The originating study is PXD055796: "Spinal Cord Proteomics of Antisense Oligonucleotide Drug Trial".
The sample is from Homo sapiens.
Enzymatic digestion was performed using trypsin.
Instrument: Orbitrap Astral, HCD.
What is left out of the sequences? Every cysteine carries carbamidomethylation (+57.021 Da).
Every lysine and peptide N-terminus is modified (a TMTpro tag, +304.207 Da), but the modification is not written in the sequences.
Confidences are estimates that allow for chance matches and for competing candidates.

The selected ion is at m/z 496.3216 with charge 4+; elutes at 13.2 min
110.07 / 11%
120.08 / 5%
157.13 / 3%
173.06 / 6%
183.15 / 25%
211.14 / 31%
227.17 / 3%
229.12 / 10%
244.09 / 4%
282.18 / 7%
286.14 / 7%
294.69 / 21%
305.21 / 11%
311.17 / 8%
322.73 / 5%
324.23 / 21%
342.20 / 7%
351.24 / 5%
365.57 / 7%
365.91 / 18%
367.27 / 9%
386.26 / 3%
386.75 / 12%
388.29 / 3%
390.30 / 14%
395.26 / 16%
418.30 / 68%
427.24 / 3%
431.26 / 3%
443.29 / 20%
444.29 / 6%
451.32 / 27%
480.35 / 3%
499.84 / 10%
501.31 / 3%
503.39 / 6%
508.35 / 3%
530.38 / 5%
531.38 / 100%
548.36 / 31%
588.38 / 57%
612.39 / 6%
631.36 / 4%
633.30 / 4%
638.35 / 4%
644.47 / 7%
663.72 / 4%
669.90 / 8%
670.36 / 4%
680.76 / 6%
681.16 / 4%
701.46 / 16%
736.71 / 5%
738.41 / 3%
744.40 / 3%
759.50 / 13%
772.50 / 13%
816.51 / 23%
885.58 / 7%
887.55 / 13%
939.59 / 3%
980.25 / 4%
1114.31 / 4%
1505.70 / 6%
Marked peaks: 451.32 [y(1)], 588.38 [y(2)], 294.69 [y(2) 2+], 701.46 [y(3)], 351.24 [y(3) 2+], 772.50 [y(4)], 386.75 [y(4) 2+], 885.58 [y(5)], 443.29 [y(5) 2+], 499.84 [y(6) 2+], 548.36 [y(7) 2+], 365.91 [y(7) 3+], 612.39 [y(9) 2+], 669.90 [y(10) 2+], 418.30 [b(1)], 531.38 [b(2)], 644.47 [b(3)], 759.50 [b(4)], 816.51 [b(5)], 887.55 [b(6)], 390.30 [a(1)], 503.39 [a(2)], 173.06 [int DG], 183.15 [int PL-CO], 211.14 [int PL], 227.17 [int LL], 229.12 [int LD], 244.09 [int DGA], 282.18 [int APL], 286.14 [int LDG], 324.23 [int PLI], 342.20 [int LLD], 395.26 [int APLI], 508.35 [int PLIAI], 110.07 [imm. H], 305.21 [tag ion]
Candidate: LLLDGAPLIAIHK (confidence 99%)
Modifications: only the fixed ones; Molecular formula: C81[13C]14H162N18[15N]4O22; Monoisotopic mass: 1981.2585 Da; Precursor mass error: -0.6 ppm; Share of listed intensity explained: 84%; Cleavages seen: 12 of 12; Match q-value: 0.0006; Measured neutral mass: 1981.257 Da; Order not fixed by the main ion series: none